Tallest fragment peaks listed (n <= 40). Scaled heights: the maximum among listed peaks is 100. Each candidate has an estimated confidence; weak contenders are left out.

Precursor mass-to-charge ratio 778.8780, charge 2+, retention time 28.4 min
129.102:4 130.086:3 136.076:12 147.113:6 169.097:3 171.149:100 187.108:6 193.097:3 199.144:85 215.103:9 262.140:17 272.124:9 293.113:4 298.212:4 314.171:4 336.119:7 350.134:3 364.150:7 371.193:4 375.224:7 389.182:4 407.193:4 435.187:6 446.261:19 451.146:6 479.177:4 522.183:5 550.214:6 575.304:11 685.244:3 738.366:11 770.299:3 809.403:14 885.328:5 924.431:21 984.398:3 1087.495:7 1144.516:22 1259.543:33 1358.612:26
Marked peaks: 129.102 [y1-H2O], 130.086 [y1-NH3], 136.076 [imm(Y)], 147.113 [y1], 171.149 [a2], 187.108 [int. VD-CO], 199.144 [b2], 215.103 [int. VD], 262.140 [y2], 272.124 [int. VDG], 293.113 [int. YE], 298.212 [b3], 314.171 [int. VVD], 336.119 [int. DGY], 350.134 [int. YDA], 364.150 [int. AYE], 371.193 [int. VVDG], 375.224 [y3], 435.187 [int. VDGY], 446.261 [y4], 451.146 [int. DGYD], 479.177 [int. DAYE], 575.304 [y5], 738.366 [y6], 809.403 [y7], 924.431 [y8], 1087.495 [y9], 1144.516 [y10], 1259.543 [y11], 1358.612 [y12]
Candidate sequences:
- VVVDGYDAYEAIDK [99%]
Mods: none
Calculated monoisotopic mass: 1555.7406 Da
Error: +0.5 ppm
Matched intensity: 92%
Backbone bonds with an ion: 12 of 13
Protein: Cobalamin B12-binding domain protein (Cthe_2784, A3DJ54)

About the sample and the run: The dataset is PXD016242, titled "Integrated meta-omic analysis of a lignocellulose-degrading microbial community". Sample conditions: organism: SEM1b microbial consortium (Ruminiclostridium thermocellum, Coprothermobacter proteolyticus, Methanothermobacter thermautotrophicus and others); material: cells from culture; medium: spruce cellulose medium; time: 13 h. Peptides were generated by digestion with trypsin. Recorded with HCD fragmentation (instrument: Q Exactive).